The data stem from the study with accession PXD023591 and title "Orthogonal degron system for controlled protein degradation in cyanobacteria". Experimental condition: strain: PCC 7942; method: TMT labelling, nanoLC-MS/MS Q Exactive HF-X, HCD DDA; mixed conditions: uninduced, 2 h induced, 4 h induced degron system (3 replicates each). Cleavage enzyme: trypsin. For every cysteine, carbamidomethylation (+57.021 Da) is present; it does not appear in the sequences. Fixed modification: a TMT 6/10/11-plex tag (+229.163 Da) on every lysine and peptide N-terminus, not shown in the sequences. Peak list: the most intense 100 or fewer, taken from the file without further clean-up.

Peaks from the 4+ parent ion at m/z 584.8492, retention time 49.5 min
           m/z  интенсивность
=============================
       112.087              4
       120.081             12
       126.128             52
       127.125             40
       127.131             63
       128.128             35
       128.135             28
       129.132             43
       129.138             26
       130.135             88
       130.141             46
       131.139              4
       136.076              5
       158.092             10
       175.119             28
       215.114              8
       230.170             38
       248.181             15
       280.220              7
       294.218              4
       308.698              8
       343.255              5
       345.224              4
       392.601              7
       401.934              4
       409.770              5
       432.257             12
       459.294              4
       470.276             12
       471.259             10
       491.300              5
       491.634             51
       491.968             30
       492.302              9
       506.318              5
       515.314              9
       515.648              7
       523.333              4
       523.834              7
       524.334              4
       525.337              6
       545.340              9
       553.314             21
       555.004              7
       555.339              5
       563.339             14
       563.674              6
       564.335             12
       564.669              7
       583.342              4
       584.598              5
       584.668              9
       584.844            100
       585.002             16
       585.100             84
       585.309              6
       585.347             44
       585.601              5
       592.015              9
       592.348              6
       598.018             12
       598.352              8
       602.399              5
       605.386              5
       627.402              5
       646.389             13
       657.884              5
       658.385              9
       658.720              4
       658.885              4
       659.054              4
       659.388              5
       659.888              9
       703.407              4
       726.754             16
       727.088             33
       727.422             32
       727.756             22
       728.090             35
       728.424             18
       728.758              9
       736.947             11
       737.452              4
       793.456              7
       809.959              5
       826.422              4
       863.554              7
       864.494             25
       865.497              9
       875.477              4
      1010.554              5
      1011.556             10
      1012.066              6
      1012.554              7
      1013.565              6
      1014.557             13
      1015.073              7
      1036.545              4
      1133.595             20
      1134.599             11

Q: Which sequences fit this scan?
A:
  KMGAKPGDAFTISLGR	99%

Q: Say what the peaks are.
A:
ion	m/z
y1	175.119
y3	345.224
y4	432.257
y5	545.340
y6	646.389
y7	793.456
y8	864.494
y10	1036.545
y11	1133.595
y14²⁺	809.959
y15²⁺	875.477
b1²⁺	294.218
b5²⁺	602.399
b5³⁺	401.934
b8²⁺	736.947
b8³⁺	491.634
b9³⁺	515.314
b11³⁺	598.018
y1-NH3	158.092
y2-NH3	215.114
imm(R-NH3)	112.087
imm(F)	120.081
intact tag	230.170
tag reporter	126.128
tag reporter	127.125
tag reporter	127.131
tag reporter	128.128
tag reporter	128.135
tag reporter	129.132
tag reporter	129.138
tag reporter	130.135
tag reporter	130.141
tag reporter	131.139
b8³⁺ M+1	491.968
b8³⁺ M+2	492.302
b9³⁺ M+1	515.648
b11³⁺ M+1	598.352
b8²⁺ M+1	737.452
y8 M+1	865.497
y11 M+1	1134.599

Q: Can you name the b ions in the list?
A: b1, b5, b8, b9 and b11.

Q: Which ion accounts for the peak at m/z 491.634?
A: The peak at m/z 491.634 is b8³⁺: the first 8 residues (KMGAKPGD), charge 3+.

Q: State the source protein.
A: SpoVT-AbrB domain-containing protein (Synpcc7942_2255, Q31KY4), residues 101 to 116.

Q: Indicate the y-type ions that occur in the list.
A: y1, y3, y4, y5, y6, y7, y8, y10, y11, y14 and y15.